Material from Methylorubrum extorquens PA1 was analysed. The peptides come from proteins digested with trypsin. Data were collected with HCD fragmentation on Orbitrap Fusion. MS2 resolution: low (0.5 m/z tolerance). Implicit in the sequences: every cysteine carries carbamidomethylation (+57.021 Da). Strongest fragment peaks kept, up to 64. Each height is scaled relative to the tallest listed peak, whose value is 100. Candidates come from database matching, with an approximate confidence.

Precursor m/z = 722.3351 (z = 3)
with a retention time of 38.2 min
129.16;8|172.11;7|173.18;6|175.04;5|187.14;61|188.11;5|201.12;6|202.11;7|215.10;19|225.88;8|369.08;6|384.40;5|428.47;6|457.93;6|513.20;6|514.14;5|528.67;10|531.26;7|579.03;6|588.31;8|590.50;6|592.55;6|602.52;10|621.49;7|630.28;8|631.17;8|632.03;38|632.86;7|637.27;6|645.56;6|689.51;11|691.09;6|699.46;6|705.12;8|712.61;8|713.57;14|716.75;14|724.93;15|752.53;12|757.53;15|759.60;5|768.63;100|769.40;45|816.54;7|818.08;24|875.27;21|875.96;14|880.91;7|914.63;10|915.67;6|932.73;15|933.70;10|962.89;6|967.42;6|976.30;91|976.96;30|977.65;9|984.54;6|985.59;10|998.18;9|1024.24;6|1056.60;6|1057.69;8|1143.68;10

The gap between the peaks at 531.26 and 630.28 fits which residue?
Delta = 99.02; match: valine (V) (residue mass 99.07).

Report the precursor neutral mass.
That works out to 2163.983 Da: (m/z − 1.00728) × 3.

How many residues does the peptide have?
Peptide length = 20 residues.

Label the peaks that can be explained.
175.04: y1
187.14: a2
215.10: b2
513.20: b5-H2O
531.26: b5
588.31: y5
630.28: b6
632.03: y11++
689.51: y12++
724.93: y13++ or b14++
768.63: y14++
818.08: y15++
875.27: y16++ or a9
932.73: y17++
976.30: y18++

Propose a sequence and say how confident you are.
TLSDNVSADACLNSERGAER (confidence 99%)

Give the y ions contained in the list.
y1, y5, y11, y12, y14, y15, y17 and y18.